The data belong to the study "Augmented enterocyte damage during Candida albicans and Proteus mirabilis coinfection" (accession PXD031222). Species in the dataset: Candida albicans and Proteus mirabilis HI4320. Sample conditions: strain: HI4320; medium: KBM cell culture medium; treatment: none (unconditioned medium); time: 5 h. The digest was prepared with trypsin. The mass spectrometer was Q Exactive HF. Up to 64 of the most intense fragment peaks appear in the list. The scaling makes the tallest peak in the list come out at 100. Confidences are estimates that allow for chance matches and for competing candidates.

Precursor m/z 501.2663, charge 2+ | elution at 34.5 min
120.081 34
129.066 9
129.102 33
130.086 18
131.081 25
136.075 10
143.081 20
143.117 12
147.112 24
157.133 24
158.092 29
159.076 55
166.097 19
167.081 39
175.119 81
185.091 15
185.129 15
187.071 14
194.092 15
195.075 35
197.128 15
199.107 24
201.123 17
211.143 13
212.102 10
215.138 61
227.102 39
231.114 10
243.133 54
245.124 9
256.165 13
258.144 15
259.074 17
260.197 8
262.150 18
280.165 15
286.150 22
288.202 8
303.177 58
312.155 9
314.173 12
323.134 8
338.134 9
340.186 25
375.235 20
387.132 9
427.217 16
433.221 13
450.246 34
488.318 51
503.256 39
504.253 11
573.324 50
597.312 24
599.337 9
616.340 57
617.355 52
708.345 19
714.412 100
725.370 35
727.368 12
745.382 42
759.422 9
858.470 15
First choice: TGEPELLSR
Certainty: very high
Mods: none; Formula: C42H72N12O16; Theoretical neutral mass: 1000.5189 Da; Error: -0.9 ppm; Explained intensity: 29%; Protein's organism: Proteus mirabilis; Order not shown by the fragments: T1-G2
Peak labels:
714.412 → y6
175.119 → y1
159.076 → b2
617.355 → y5
488.318 → y4
158.092 → y1-NH3
131.081 → a2
340.186 → PEL internal
375.235 → y3
262.150 → y2
245.124 → y2-NH3
Probably mixed in: AALELAEQR (2+), giving b2 143.081, b3 256.165, y2 303.177, y4 503.256, y5 616.340, y6 745.382, y7 858.470